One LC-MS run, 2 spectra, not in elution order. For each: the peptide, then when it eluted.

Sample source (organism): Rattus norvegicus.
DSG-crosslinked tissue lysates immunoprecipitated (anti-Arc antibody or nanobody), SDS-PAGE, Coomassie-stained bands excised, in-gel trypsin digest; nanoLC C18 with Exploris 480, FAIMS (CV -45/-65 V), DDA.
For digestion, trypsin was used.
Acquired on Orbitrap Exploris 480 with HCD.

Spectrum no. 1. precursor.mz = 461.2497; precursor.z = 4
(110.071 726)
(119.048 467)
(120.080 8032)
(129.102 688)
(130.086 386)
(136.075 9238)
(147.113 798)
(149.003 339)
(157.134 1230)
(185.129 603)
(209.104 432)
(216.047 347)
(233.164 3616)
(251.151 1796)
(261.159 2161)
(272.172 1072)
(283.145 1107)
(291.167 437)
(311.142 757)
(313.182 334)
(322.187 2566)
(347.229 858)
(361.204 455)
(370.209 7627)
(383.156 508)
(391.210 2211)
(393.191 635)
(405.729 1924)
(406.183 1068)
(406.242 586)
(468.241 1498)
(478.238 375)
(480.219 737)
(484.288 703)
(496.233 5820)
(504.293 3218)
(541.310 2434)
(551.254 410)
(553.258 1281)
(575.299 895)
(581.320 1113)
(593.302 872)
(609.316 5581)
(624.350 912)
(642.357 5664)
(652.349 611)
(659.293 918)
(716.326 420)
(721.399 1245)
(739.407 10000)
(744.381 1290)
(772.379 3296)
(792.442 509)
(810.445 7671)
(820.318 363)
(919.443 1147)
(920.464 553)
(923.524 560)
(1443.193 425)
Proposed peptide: IHAC[Propionamide]LYFIAPTGHSLK (highly likely, 90%)
Peak assignments: 147.113 = y1 +K | 347.229 = y3 +SL | 484.288 = y4 +H | 541.310 = y5 +G | 642.357 = y6 +T | 739.407 = y7 +P | 370.209 = y7++ | 810.445 = y8 +A | 405.729 = y8++ | 923.524 = y9 +I | 251.151 = b2 +IH | 322.187 = b3 +A | 496.233 = b4 +C[Propionamide] | 609.316 = b5 +L | 772.379 = b6 +Y | 919.443 = b7 +F | 129.102 = y1-H2O | 130.086 = y1-NH3 | 624.350 = y6-H2O | 721.399 = y7-H2O | 361.204 = y7-H2O++ | 792.442 = y8-H2O | 468.241 = a4 | 581.320 = a5 | 744.381 = a6 | 157.134 = internal-IA-CO | 185.129 = internal-IA | 209.104 = internal-HA | 233.164 = internal-FI-CO | 261.159 = internal-FI | 283.145 = internal-YF-CO | 311.142 = internal-YF | 393.191 = internal-PTGH | 480.219 = internal-PTGHS | 593.302 = internal-PTGHSL | 110.071 = H immonium | 120.080 = F immonium | 136.075 = Y immonium
Retention time: 54.8 min

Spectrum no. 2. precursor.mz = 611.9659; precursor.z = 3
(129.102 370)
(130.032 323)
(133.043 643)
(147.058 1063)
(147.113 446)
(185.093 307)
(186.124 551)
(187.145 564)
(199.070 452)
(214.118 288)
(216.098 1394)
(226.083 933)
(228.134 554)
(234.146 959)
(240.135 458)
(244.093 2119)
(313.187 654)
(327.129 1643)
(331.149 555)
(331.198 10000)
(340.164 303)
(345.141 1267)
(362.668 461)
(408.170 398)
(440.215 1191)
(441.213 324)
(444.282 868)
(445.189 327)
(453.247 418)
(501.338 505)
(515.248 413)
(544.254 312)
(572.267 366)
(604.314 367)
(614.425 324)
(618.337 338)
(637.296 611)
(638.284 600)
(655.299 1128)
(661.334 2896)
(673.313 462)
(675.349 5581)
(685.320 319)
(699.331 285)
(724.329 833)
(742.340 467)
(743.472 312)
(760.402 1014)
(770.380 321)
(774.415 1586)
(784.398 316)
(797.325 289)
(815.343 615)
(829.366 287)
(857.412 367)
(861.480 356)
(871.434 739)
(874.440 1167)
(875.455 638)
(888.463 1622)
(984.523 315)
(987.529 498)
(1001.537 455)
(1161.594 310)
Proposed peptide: NETLGGTC[Carbamidomethyl]LNVGC[Propionamide]IPSK (highly likely, 90%)
Peak assignments: 147.113 = y1 +K | 234.146 = y2 +S | 331.198 = y3 +P | 444.282 = y4 +I | 618.337 = y5 +C[Propionamide] | 675.349 = y6 +G | 774.415 = y7 +V | 888.463 = y8 +N | 1001.537 = y9 +L | 1161.594 = y10 +C[Carbamidomethyl] | 244.093 = b2 +NE | 345.141 = b3 +T | 515.248 = b5 +LG | 572.267 = b6 +G | 673.313 = b7 +T | 129.102 = y1-H2O | 313.187 = y3-H2O | 871.434 = y8-NH3 | 984.523 = y9-NH3 | 226.083 = b2-H2O | 327.129 = b3-H2O | 440.215 = b4-H2O | 655.299 = b7-H2O | 815.343 = b8-H2O | 216.098 = a2 | 185.093 = internal-PS | 186.124 = internal-NV-CO | 214.118 = internal-NV | 228.134 = internal-LN | 445.189 = internal-NVGC[Propionamide] | 133.043 = C(cam) immonium
Retention time: 60.4 min